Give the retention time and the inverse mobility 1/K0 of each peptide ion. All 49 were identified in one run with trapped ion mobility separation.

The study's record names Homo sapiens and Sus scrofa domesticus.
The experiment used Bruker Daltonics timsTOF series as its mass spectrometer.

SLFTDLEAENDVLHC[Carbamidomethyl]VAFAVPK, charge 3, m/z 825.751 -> 1/K0 0.904, RT 70.9 min
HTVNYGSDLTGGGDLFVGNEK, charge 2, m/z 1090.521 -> 1/K0 1.175, RT 39.1 min
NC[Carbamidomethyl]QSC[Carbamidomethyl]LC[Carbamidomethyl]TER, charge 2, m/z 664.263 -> 1/K0 0.900, RT 10.5 min
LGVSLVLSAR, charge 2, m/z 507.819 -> 1/K0 0.798, RT 39.5 min
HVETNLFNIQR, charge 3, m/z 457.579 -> 1/K0 0.731, RT 32.4 min
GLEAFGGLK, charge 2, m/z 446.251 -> 1/K0 0.763, RT 31.5 min
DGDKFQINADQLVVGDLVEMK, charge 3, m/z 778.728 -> 1/K0 0.897, RT 60.2 min
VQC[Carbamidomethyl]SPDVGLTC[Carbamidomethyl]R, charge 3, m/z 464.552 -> 1/K0 0.749, RT 21.4 min
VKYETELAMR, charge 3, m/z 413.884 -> 1/K0 0.740, RT 23.5 min
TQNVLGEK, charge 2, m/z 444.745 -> 1/K0 0.766, RT 9.8 min
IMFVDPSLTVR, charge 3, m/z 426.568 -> 1/K0 0.756, RT 45.7 min
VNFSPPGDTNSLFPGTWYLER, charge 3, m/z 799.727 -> 1/K0 0.886, RT 62.1 min
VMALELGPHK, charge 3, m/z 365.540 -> 1/K0 0.679, RT 27.8 min
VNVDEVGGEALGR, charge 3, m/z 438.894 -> 1/K0 0.738, RT 28.1 min
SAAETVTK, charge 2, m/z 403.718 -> 1/K0 0.716, RT 2.9 min
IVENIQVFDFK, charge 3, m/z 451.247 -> 1/K0 0.757, RT 47.2 min
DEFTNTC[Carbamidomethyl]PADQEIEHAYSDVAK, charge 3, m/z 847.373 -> 1/K0 0.902, RT 43.5 min
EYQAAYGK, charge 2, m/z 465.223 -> 1/K0 0.777, RT 8.2 min
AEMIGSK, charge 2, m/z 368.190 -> 1/K0 0.705, RT 6.4 min
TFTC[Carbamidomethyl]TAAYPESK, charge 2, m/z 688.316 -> 1/K0 0.920, RT 20.5 min
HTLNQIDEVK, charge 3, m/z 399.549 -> 1/K0 0.699, RT 17.5 min
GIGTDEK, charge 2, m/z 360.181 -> 1/K0 0.710, RT 2.9 min
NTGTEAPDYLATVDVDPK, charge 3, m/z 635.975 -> 1/K0 0.870, RT 38.7 min
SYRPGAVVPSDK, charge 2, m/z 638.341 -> 1/K0 0.868, RT 17.1 min
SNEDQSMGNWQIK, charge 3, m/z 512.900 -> 1/K0 0.753, RT 28.2 min
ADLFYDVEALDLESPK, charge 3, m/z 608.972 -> 1/K0 0.855, RT 58.7 min
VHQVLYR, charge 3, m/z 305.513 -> 1/K0 0.659, RT 11.3 min
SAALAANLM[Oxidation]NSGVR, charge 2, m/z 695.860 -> 1/K0 0.949, RT 25.6 min
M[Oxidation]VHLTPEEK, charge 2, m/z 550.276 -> 1/K0 0.849, RT 42.6 min
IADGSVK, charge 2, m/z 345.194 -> 1/K0 0.691, RT 3.4 min
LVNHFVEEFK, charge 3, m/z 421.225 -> 1/K0 0.728, RT 32.0 min
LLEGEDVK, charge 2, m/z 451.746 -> 1/K0 0.772, RT 15.3 min
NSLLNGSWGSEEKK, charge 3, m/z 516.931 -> 1/K0 0.786, RT 27.8 min
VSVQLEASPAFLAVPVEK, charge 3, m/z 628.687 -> 1/K0 0.886, RT 53.2 min
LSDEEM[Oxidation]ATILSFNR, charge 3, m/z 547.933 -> 1/K0 0.796, RT 51.4 min
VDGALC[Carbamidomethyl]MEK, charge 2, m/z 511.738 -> 1/K0 0.802, RT 16.8 min
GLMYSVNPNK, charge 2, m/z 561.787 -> 1/K0 0.833, RT 24.0 min
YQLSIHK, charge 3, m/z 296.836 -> 1/K0 0.631, RT 18.2 min
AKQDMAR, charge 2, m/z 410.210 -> 1/K0 0.751, RT 1.7 min
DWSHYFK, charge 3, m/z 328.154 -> 1/K0 0.670, RT 31.0 min
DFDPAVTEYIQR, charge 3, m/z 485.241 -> 1/K0 0.770, RT 39.6 min
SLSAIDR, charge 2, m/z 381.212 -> 1/K0 0.720, RT 12.4 min
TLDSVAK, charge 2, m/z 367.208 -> 1/K0 0.718, RT 7.4 min
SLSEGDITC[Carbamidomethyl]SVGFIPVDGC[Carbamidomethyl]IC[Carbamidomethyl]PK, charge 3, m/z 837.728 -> 1/K0 0.875, RT 52.8 min
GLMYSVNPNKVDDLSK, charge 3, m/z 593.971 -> 1/K0 0.766, RT 35.3 min
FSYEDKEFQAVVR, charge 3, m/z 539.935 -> 1/K0 0.807, RT 35.3 min
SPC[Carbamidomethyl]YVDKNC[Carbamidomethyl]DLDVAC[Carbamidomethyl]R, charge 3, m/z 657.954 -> 1/K0 0.814, RT 25.9 min
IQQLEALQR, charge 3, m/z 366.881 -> 1/K0 0.666, RT 24.5 min
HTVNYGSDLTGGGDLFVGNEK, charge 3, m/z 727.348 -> 1/K0 0.924, RT 39.0 min